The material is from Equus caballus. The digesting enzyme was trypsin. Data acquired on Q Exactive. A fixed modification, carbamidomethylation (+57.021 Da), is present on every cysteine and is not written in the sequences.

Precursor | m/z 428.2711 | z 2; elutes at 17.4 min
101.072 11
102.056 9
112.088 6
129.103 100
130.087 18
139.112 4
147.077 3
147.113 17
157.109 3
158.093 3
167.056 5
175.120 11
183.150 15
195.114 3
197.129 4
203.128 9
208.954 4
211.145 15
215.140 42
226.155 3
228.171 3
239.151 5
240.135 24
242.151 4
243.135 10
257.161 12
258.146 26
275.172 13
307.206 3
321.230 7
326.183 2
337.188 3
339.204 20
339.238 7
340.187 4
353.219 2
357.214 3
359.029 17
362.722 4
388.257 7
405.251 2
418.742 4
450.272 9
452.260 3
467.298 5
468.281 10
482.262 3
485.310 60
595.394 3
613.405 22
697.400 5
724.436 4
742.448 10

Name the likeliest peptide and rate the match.
LEKPLQK
How sure: 99%

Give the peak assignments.
101.072 is imm. Q, 102.056 is imm. E, 129.103 is y1-H2O, 130.087 is y1-NH3, 147.113 is y1, 183.150 is internal-PL-CO, 211.145 is internal-PL, 215.140 is a2, 226.155 is internal-KP, 242.151 is internal-LQ, 243.135 is b2, 257.161 is y2-H2O, 258.146 is y2-NH3, 275.172 is y2, 307.206 is y5²⁺, 339.204 is internal-PLQ, 339.238 is internal-KPL, 353.219 is b3-H2O, 362.722 is y6-H2O²⁺, 388.257 is y3, 450.272 is b4-H2O, 467.298 is y4-H2O, 468.281 is b4, 485.310 is y4, 613.405 is y5, 724.436 is y6-H2O, 742.448 is y6

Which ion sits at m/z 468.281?
m/z 468.281 is identified as b4, representing the first 4 residues (LEKP), charge 1+.

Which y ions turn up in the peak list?
y1, y2, y3, y4, y5 and y6.